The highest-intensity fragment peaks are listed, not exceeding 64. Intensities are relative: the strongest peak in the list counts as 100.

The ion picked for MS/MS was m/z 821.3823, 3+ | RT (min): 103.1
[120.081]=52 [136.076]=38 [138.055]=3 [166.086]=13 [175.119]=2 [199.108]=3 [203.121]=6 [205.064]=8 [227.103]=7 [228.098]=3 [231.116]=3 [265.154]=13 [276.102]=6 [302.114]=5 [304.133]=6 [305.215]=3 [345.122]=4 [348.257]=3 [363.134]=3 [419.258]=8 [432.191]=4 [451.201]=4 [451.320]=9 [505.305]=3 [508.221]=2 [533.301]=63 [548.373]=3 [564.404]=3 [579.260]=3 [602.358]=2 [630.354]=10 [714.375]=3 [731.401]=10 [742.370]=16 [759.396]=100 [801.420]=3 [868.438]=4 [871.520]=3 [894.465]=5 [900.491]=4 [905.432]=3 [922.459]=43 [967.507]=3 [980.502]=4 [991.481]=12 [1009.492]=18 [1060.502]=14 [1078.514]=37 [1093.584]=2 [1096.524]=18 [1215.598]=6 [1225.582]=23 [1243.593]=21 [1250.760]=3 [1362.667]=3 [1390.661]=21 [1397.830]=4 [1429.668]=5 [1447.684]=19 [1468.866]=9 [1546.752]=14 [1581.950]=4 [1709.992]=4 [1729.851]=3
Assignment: (tmtpro)-NNPEYSSFFGVM(ox)GASSAMVF
Confidence in the match: about even, 60%
Also possible: (tmtpro)-NNPEYSSFFGVMGASSAM(ox)VF (less likely, 35%)
Protein: V-type proton ATPase 16 kDa proteolipid subunit c (Atp6v0c, P63081)
Location: 6-25
Species: Rattus norvegicus
Precursor neutral mass: 2461.125 Da
Peaks accounted for (top candidate):
[120.081]=52(F immonium) [136.076]=38(Y immonium) [138.055]=3(unassigned) [166.086]=13(y(1)) [175.119]=2(unassigned) [199.108]=3(int PE-CO) [203.121]=6(int MV-CO) [205.064]=8(int M(ox)G) [227.103]=7(int PE) [228.098]=3(unassigned) [231.116]=3(int MV) [265.154]=13(y(2)) [276.102]=6(int M(ox)GA) [302.114]=5(unassigned) [304.133]=6(int GVM(ox)) [305.215]=3(intact tag) [345.122]=4(unassigned) [348.257]=3(unassigned) [363.134]=3(int M(ox)GAS) [419.258]=8(b(1)) [432.191]=4(unassigned) [451.201]=4(int FGVM(ox)) [451.320]=9(unassigned) [505.305]=3(a(2)) [508.221]=2(unassigned) [533.301]=63(b(2)) [548.373]=3(unassigned) [564.404]=3(unassigned) [579.260]=3(unassigned) [602.358]=2(a(3)) [630.354]=10(b(3)) [714.375]=3(unassigned) [731.401]=10(a(4)) [742.370]=16(b(4)-NH3) [759.396]=100(b(4)) [801.420]=3(unassigned) [868.438]=4(unassigned) [871.520]=3(unassigned) [894.465]=5(a(5)) [900.491]=4(unassigned) [905.432]=3(b(5)-NH3) [922.459]=43(b(5)) [967.507]=3(unassigned) [980.502]=4(unassigned) [991.481]=12(b(6)-H2O) [1009.492]=18(b(6)) [1060.502]=14(unassigned) [1078.514]=37(b(7)-H2O) [1093.584]=2(unassigned) [1096.524]=18(b(7)) [1215.598]=6(a(8)) [1225.582]=23(b(8)-H2O) [1243.593]=21(b(8)) [1250.760]=3(unassigned) [1362.667]=3(a(9)) [1390.661]=21(b(9)) [1397.830]=4(unassigned) [1429.668]=5(b(10)-H2O) [1447.684]=19(b(10)) [1468.866]=9(unassigned) [1546.752]=14(b(11)) [1581.950]=4(unassigned) [1709.992]=4(unassigned) [1729.851]=3(unassigned)

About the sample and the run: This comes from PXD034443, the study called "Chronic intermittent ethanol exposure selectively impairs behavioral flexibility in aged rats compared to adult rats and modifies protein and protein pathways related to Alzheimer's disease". The sample was prepared from Rattus norvegicus. Recorded for this sample: material: hippocampus; time: aged (70 weeks old at start); tmt mix: ethanol gavage and water gavage rats; fraction: 4. The proteins underwent trypsin digestion. The measurements were made on Q Exactive HF.